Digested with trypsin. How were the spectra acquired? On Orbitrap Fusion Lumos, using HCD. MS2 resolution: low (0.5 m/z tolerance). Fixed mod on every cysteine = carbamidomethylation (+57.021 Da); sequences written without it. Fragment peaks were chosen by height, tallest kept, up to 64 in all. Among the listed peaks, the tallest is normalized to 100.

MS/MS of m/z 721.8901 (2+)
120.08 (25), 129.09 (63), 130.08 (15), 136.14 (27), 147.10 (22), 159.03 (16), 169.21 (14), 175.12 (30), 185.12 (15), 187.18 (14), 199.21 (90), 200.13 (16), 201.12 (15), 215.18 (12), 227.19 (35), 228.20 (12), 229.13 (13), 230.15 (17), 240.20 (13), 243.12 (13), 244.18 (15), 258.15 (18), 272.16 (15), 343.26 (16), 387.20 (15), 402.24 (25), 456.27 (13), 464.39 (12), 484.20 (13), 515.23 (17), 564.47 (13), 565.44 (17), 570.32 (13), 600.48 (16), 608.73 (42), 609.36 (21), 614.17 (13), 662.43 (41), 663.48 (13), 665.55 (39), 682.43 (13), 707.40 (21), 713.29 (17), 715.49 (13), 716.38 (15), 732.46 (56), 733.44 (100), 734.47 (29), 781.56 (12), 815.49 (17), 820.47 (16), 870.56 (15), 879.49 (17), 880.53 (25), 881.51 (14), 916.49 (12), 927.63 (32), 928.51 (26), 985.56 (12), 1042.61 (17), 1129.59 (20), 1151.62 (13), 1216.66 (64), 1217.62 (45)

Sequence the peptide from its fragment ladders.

The 2+ precursor at m/z 721.8901 corresponds to a neutral mass of 1441.766 Da.

Beginning at water plus a proton (19.018), read the y ions from the C-terminus:
y1 175.12: +156.10 = R
y3 402.24: +227.12 = a gap (could be A + R, or K/Q + V, or L/I + N, in either order)
y4 515.23: +112.99 = L/I
y5 662.43: +147.20 = F
y6 733.44: +71.01 = A
y7 870.56: +137.12 = H
y8 927.63: +57.07 = G
y9 1042.61: +114.98 = D
y10 1129.59: +86.98 = S
y11 1216.66: +87.07 = S
Step from the last y ion to MH+: 226.11 = a gap (could be E + P, or L/I + L/I, in either order)

Reading, N- to C-terminus: <gap 226.11>SSDGHAFL<gap 227.12>R (unresolved stretches are given as masses). L = Leu or Ile.

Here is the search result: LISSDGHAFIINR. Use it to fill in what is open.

226.11: LI, 226.168 by calculation
227.12: IN, 227.127 by calculation
The whole peptide comes to 1441.768 Da, against 1441.766 measured.

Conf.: 0.99
Fragment matches: y1 +R 175.12, y3 +IN 402.24, y4 +I 515.23, y5 +F 662.43, y6 +A 733.44, y7 +H 870.56, y8 +G 927.63, y8^2 464.39, y9 +D 1042.61, y10 +S 1129.59, y10^2 565.44, y11 +S 1216.66, y11^2 608.73, y12^2 +I 665.55, b2 +LI 227.19, y2-NH3 272.16, y6-NH3 716.38, a2 199.21, immonium F 120.08, y5 isotope 663.48, y6 isotope 734.47, y11 isotope 1217.62